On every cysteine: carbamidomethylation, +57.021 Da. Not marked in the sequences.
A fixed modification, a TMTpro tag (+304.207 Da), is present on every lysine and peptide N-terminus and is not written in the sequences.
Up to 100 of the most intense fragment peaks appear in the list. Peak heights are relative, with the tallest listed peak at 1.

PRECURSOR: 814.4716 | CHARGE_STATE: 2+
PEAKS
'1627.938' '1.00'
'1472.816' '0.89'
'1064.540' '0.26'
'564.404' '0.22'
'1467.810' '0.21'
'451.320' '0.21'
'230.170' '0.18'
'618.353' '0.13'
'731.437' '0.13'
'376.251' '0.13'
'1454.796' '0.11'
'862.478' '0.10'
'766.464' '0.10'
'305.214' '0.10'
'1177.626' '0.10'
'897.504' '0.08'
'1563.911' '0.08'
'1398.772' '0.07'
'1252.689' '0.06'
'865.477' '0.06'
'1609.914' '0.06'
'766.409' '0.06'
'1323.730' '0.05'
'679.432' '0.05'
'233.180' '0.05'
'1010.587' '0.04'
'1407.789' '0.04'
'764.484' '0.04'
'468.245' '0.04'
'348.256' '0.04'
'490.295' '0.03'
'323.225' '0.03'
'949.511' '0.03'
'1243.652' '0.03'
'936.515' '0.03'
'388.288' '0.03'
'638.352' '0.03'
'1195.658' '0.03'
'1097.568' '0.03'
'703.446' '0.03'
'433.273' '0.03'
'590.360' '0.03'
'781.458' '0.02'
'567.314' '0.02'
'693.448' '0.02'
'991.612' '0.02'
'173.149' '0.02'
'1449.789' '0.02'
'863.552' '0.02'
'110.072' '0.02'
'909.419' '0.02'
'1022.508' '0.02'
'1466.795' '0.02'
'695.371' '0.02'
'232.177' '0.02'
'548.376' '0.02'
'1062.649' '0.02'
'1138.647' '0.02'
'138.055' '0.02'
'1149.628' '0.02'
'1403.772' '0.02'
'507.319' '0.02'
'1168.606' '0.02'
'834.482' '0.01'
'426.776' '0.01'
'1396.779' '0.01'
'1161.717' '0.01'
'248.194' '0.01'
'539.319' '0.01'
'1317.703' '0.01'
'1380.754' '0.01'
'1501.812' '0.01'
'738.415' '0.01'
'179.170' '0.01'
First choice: AGGQLMSDLK - firm
Chemical formula: C58[13C]14H124N14[15N]4O21S; Calculated mass: 1626.9260 Da; Bonds covered: 9 of 9; Protein match: Nebulin-related-anchoring protein-like (LOC103055167, A0A9F2RCD1); Species: Python bivittatus; Measured neutral mass: 1626.929 Da; Order not fixed by the main ion series: none
Peaks accounted for: precursor 1627.938; b8 1064.540; y2 564.404; y1 451.320; b4 618.353; b5 731.437; b1 376.251; b6 862.478; y4 766.464; whole tag 305.214; b9 1177.626; y5 897.504; y9 1252.689; y3 679.432; y6 1010.587; a1 348.256; b3 490.295; b7 949.511; y8 1195.658; a5 703.446; b2 433.273; a4 590.360; y7 1138.647; a9 1149.628; a6 834.482

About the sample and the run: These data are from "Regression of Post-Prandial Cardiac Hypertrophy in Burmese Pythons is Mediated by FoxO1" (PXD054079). The sample material stems from Python bivittatus. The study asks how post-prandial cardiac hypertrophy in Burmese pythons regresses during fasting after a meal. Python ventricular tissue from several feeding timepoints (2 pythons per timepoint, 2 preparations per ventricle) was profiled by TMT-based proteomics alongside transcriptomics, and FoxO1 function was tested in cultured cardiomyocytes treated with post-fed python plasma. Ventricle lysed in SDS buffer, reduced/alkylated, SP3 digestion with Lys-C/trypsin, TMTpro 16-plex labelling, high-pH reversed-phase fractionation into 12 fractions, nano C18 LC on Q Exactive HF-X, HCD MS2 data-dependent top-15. Sample conditions: material: heart ventricle tissue; mixed: pooled feeding timepoints (TMT multiplex). Protein cleavage by trypsin. Acquired on Q Exactive HF-X. Multiply charged fragments may be listed at their singly charged m/z, since the data were charge-deconvoluted.